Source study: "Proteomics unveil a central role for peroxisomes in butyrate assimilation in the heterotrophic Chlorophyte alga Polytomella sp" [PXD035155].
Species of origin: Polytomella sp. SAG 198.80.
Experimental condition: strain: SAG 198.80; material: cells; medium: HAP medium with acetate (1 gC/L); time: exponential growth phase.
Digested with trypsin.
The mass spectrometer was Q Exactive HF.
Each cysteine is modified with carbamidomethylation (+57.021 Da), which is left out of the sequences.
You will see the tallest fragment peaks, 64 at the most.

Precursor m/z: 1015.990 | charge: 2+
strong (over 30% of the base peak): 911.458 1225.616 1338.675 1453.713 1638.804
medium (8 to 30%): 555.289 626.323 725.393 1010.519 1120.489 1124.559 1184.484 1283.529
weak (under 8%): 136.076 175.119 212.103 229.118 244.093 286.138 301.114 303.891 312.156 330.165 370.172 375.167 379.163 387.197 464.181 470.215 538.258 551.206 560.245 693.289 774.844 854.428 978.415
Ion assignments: 175.119 y1, 387.197 y3, 555.289 y5, 626.323 y6, 725.393 y7, 854.428 y8, 911.458 y9, 1010.519 y10, 1124.559 y11, 1225.616 y12, 1338.675 y13, 1453.713 y14, 1638.804 y16, 693.289 b7, 370.172 y3-NH3, 538.258 y5-NH3, 212.103 b3-H2O, 375.167 b4-H2O, 560.245 b6-H2O, 229.118 int DI, 244.093 int QD, 286.138 int VGE, 301.114 int GQD, 312.156 int DIT-H2O, 330.165 int DIT, 379.163 int ASYG, 136.076 immonium Y
Possible peptides:
  AASYGQDITNVGEVAPAPDR	99%
Modifications: none | Calculated mass: 2029.9705 Da | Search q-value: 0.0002 | Precursor neutral mass: 2029.965 Da